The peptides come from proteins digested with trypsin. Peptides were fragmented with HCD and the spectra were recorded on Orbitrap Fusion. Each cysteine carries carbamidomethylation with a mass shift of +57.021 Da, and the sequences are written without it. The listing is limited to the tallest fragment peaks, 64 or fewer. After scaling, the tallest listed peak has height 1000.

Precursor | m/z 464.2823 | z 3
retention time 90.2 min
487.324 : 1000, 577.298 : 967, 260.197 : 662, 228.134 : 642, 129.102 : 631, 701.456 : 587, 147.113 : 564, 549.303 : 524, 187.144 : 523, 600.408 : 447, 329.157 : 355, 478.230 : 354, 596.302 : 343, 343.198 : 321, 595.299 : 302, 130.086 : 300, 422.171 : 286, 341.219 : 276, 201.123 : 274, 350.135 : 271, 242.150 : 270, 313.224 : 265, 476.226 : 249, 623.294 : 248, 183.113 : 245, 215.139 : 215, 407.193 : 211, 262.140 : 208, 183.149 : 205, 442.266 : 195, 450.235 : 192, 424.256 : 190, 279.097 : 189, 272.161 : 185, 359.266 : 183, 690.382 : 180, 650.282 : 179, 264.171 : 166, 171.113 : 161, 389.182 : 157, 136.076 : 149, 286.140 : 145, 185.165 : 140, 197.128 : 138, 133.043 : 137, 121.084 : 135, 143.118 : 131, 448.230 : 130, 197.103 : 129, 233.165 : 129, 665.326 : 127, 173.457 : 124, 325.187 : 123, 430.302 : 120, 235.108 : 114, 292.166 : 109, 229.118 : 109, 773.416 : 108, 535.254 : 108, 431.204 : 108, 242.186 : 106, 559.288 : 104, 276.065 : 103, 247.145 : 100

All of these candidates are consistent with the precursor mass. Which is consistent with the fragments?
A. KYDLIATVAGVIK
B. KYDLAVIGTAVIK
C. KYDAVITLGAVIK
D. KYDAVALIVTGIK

The answer is KYDAVITLGAVIK, option C.

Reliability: very high, 99%
Identified fragments: y1-H2O (129.102), y1-NH3 (130.086), imm Y (136.076), y1 (147.113), GAV internal (228.134), LGA internal (242.150), y2-H2O (242.186), y2 (260.197), a2 (264.171), TLG internal (272.161), DAV internal (286.140), b2 (292.166), LGAV internal (341.219), TLGA internal (343.198), YDA internal (350.135), y3 (359.266), b3-H2O (389.182), b3 (407.193), y4 (430.302), a4 (450.235), b4 (478.230), y5 (487.324), a5 (549.303), b5-H2O (559.288), b5 (577.298), y6 (600.408), b6 (690.382), y7 (701.456), b7-H2O (773.416)